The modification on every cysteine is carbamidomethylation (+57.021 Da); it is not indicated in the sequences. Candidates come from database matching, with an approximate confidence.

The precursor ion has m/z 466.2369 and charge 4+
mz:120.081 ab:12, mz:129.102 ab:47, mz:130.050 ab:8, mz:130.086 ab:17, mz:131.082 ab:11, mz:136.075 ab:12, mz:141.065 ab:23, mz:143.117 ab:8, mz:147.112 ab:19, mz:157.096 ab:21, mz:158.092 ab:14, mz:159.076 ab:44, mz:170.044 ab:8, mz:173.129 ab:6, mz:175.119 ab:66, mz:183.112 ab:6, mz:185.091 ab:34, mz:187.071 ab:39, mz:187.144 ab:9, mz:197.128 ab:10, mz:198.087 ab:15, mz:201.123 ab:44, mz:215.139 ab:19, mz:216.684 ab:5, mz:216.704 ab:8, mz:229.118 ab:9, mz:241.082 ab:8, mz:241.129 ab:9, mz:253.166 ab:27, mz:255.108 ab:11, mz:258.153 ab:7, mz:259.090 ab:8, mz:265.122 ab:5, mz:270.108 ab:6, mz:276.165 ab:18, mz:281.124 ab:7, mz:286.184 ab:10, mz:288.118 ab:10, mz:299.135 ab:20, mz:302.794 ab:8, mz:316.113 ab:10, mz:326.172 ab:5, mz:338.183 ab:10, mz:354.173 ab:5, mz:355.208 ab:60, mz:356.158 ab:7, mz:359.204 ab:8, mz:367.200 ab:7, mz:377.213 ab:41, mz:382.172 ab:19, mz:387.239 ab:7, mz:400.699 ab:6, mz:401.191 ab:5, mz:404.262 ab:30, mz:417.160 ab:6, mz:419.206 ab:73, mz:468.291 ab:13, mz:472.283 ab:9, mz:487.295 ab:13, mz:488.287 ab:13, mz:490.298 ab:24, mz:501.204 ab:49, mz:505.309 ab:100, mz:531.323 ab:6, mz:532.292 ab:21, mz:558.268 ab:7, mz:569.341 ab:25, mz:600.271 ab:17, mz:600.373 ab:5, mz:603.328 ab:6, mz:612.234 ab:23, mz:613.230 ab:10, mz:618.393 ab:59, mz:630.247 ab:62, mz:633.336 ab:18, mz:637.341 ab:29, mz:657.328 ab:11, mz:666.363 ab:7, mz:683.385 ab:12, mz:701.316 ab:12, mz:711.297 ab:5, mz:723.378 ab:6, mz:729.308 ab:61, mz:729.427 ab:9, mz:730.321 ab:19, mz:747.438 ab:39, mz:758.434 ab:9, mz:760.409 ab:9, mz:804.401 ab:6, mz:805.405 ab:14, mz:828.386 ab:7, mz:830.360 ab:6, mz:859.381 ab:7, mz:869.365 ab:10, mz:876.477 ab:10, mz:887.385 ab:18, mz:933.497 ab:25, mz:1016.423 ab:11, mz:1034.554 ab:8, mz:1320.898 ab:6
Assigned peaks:
- y(1), 147.112
- y(3), 404.262
- y(4), 505.309
- y(5), 618.393
- y(6), 747.438
- y(7), 876.477
- y(8), 933.497
- y(9), 1034.554
- b(2), 229.118
- b(6), 729.308
- b(7), 828.386
- y(1)-H2O, 129.102
- y(1)-NH3, 130.086
- y(2)-NH3, 286.184
- y(3)-NH3, 387.239
- y(4)-H2O, 487.295
- y(4)-NH3, 488.287
- y(6)-H2O, 729.427
- b(4)-H2O++, 241.129
- b(5)-NH3++, 299.135
- b(6)-H2O, 711.297
- b(6)-H2O++, 356.158
- a(2), 201.123
- a(6), 701.316
- internal TGE-H2O, 270.108
- internal TGE, 288.118
- internal GEE, 316.113
- internal TTR, 359.204
- internal TGEE, 417.160
- internal NRDD, 501.204
Proposed sequence: VENRDDVTGEELTTRK
Chance of being right: 0.99
Chemical formula: C75H128N24O31 | Share of listed intensity explained: 37% | Protein match: Adenylate kinase (adk, B4F1Q2) | Position in protein: 142-157 | Precursor neutral mass: 1860.918 Da | Order taken from the database: V1-E2, N3-D6, T14-R15

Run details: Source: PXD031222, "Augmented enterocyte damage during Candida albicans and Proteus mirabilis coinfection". The study's record names Candida albicans and Proteus mirabilis HI4320. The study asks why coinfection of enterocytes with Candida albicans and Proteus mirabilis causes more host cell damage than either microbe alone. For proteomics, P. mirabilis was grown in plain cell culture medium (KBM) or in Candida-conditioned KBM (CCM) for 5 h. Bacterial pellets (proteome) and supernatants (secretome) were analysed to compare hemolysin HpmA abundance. Recorded for this sample: strain: HI4320; medium: KBM cell culture medium; treatment: none (unconditioned medium); time: 5 h. Proteins were proteolysed with trypsin. Data were collected on Q Exactive HF.